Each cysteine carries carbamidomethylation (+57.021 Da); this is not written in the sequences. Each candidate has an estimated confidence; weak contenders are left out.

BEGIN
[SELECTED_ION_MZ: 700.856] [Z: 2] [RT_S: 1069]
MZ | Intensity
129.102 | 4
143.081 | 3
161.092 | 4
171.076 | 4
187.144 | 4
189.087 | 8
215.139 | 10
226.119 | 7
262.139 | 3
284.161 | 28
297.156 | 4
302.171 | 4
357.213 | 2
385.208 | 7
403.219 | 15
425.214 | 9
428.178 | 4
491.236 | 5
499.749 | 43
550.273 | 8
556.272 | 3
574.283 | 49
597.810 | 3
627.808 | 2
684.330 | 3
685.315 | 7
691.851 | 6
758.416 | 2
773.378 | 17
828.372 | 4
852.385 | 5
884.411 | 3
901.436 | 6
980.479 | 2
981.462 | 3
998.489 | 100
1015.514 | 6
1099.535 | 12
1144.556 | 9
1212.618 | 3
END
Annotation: 262.139 is y2, 574.283 is y5, 773.378 is y7, 901.436 is y8, 998.489 is y9, 499.749 is y9(2+), 1099.535 is y10, 550.273 is y10(2+), 1212.618 is y11, 189.087 is b2, 302.171 is b3, 403.219 is b4, 129.102 is y1-H2O, 556.272 is y5-H2O, 684.330 is y6-H2O, 685.315 is y6-NH3, 884.411 is y8-NH3, 980.479 is y9-H2O, 981.462 is y9-NH3, 491.236 is y9-NH3(2+), 597.810 is y11-H2O(2+), 171.076 is b2-H2O, 284.161 is b3-H2O, 385.208 is b4-H2O, 161.092 is a2, 691.851 is precursor-H2O(2+), 187.144 is internal-TL-CO, 215.139 is internal-TL, 226.119 is internal-PQ, 297.156 is internal-PQA, 425.214 is internal-PQAQ, 428.178 is internal-PSQD
Putative peptide: STLTPQAQPSQDK, 0.99
Molecular formula: C58H97N17O23
Theoretical neutral mass: 1399.6943 Da
Share of listed intensity explained: 92%
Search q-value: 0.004
Organism: Pisum sativum
Neutral mass: 1399.697 Da
Order not fixed by the main ion series: S1-T2, A7-Q8, P9-Q11, D12-K13

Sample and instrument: Organism(s): Lathyrus oleraceus. Sample conditions: material: chloroplast membrane fraction; extract: sucrose gradient membrane fraction, in-gel tryptic digest. Enzyme: trypsin. Acquisition instrument: Orbitrap Eclipse.